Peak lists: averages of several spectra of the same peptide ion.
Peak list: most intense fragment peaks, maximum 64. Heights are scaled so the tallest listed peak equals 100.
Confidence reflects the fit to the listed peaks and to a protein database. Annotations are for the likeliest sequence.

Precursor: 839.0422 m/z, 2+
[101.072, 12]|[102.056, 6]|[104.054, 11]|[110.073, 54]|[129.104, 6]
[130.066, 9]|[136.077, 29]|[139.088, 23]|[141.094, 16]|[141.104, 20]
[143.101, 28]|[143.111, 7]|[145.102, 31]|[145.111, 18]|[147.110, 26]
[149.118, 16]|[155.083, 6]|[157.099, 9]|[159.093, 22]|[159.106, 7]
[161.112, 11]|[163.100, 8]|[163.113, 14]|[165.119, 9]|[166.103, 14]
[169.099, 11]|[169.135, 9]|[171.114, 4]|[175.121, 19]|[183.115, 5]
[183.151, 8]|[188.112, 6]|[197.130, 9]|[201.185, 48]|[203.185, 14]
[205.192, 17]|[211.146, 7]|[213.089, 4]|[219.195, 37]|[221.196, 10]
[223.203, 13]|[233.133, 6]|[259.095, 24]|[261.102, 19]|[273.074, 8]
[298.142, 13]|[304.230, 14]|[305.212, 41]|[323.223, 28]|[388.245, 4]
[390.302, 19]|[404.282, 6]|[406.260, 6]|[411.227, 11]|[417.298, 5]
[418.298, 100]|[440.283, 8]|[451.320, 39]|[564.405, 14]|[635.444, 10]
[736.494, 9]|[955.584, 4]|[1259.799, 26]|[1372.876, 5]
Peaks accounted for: 451.320 = y1 +K[iTRAQ8plex] | 564.405 = y2 +L | 635.444 = y3 +A | 736.494 = y4 +T | 1259.799 = y9 | 418.298 = b1 +[iTRAQ8plex]-I | 390.302 = a1 | 298.142 = internal PAE | 411.227 = internal PAEL | 102.056 = E immonium | 305.212 = whole tag
Shortlist: {"[iTRAQ8plex]-IPAELLTALK[iTRAQ8plex]": "99%"}
Intensity explained: 27%
Source protein: Probable pyruvate-flavodoxin oxidoreductase (ydbK, P52647)
Protein positions: 908-917
Order taken from the database: P2-L6

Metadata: The material is from Escherichia coli. The experiment used HCD for fragmentation.